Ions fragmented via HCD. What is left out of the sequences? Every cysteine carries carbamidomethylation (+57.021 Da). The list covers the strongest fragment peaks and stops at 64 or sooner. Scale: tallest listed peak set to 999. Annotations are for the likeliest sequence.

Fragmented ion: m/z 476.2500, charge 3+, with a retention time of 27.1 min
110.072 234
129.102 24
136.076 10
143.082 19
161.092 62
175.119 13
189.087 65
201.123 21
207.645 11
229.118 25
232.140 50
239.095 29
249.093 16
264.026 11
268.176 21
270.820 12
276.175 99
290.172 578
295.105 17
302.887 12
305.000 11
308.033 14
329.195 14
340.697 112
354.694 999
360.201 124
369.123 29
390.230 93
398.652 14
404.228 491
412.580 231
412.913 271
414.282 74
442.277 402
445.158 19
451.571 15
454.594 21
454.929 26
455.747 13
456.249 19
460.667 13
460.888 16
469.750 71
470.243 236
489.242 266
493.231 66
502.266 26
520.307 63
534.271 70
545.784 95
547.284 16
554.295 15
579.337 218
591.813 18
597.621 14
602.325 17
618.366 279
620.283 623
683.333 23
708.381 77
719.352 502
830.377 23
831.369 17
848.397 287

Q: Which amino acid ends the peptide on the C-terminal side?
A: Arginine (R)

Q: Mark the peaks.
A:
110.072,imm H
175.119,y1
201.123,internal EV-CO
229.118,internal EV
232.140,y2
290.172,b5++
329.195,b3
354.694,b6++
360.201,y3
404.228,b7++
414.282,a4
442.277,b4
469.750,b8++
470.243,p-H2O+++
489.242,y4
493.231,y8++
534.271,b9++
579.337,b5
620.283,y5
708.381,b6
719.352,y6
830.377,y7-H2O
831.369,y7-NH3
848.397,y7

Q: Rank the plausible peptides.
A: RTAIHEVMEQGR [strong]

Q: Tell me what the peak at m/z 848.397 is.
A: m/z 848.397, ion y7, the last 7 residues (EVMEQGR), charge 1+.

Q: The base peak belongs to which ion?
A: m/z 354.694 is labelled b6++, which refers to the first 6 residues (RTAIHE), charge 2+.

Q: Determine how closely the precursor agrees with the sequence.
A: Against the calculated m/z of 476.2455, the error is +9.4 ppm.